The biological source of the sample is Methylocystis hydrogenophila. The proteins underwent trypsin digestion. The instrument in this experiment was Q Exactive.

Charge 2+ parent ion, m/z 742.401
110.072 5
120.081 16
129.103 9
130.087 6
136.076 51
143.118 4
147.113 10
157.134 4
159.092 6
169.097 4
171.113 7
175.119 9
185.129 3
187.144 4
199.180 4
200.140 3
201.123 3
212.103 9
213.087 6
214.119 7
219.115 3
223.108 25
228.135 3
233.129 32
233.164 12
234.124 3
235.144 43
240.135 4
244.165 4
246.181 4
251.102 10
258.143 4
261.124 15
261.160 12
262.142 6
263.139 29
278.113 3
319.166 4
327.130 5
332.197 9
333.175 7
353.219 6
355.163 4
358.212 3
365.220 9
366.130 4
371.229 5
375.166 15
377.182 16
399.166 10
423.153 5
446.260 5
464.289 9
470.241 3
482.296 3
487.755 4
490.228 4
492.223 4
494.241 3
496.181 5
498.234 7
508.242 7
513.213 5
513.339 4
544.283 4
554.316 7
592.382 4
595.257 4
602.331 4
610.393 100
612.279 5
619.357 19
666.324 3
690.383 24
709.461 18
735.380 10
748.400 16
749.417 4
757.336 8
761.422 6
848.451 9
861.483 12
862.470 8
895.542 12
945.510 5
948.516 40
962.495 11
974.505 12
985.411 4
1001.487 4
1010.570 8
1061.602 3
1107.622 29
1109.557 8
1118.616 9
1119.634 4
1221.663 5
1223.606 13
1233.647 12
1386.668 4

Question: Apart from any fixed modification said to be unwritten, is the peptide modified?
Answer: No reportable modification.

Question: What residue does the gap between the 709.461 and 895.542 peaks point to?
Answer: Gap of 186.081 observed, consistent with residue mass 186.079 for tryptophan (W).

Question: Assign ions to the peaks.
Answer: y1 +K 147.113 | y2 +V 246.181 | y5 +PAV 513.339 | y6 +P 610.393 | y7 +V 709.461 | y8 +W 895.542 | y9 +D 1010.570 | y10 +P 1107.622 | y10 2+ 554.316 | y11 +N 1221.663 | b2 +YV 263.139 | b3 +N 377.182 | y1-H2O 129.103 | y1-NH3 130.087 | y11-H2O 2+ 602.331 | b6-H2O 757.336 | a2 235.144 | internal-NPD 327.130 | internal-VPPA 365.220 | internal-PDW 399.166 | internal-PPAVV 464.289 | internal-PDWV 498.234 | internal-NPDW 513.213 | Imm-Y 136.076 | Imm-W 159.092

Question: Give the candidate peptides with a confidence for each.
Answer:
1) YVNPDWVPPAVVK - very high
Another precursor seems to contribute: SYDGLSLEPIYAR [z=2] - y1 175.119 | b2 251.102 | b3 366.130 | b4 423.153 | y5 619.357 | y6 748.400 | y7 861.483 | y8 948.516 | y9 1061.602 | y10 1118.616 | y11 1233.647